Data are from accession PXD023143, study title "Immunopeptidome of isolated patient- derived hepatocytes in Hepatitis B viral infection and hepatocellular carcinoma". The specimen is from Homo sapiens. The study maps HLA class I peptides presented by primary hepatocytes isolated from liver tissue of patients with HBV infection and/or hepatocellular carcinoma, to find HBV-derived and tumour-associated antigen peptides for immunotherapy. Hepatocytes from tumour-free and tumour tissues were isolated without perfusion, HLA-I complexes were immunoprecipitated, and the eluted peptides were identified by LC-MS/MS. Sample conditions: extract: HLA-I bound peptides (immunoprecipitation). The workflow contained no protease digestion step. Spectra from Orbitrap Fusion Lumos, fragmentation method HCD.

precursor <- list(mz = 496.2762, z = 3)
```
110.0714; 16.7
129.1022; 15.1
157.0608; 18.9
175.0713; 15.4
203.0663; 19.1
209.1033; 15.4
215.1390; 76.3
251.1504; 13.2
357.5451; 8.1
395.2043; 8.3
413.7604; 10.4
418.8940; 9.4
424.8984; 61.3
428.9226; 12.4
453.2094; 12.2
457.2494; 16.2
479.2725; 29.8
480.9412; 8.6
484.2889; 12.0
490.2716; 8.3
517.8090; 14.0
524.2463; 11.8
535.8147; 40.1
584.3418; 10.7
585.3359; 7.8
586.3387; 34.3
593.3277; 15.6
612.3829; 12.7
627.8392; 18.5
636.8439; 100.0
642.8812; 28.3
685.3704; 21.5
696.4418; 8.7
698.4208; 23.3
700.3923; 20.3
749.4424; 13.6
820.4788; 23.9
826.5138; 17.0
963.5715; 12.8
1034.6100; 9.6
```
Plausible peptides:
- SDLHAHKLRVDPV 0.99
Chemical formula: C65H107N21O19
Calculated monoisotopic mass: 1485.8052 Da
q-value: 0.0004
Measured neutral mass: 1485.807 Da
Stretches of unproven order: R9-D11
Fragment annotation: 215.1390 y2, 585.3359 y5, 698.4208 y6, 826.5138 y7, 413.7604 y7++, 963.5715 y8, 1034.6100 y9, 517.8090 y9++, 586.3387 y10++, 642.8812 y11++, 428.9226 y11+++, 700.3923 y12++, 203.0663 b2, 453.2094 b4, 524.2463 b5, 395.2043 b7++, 636.8439 b11++, 685.3704 b12++, 627.8392 b11-H2O++, 175.0713 a2, 490.2716 prec-H2O+++, 209.1033 int(HA), 251.1504 int(LH), 484.2889 int(LRVD), 110.0714 imm. H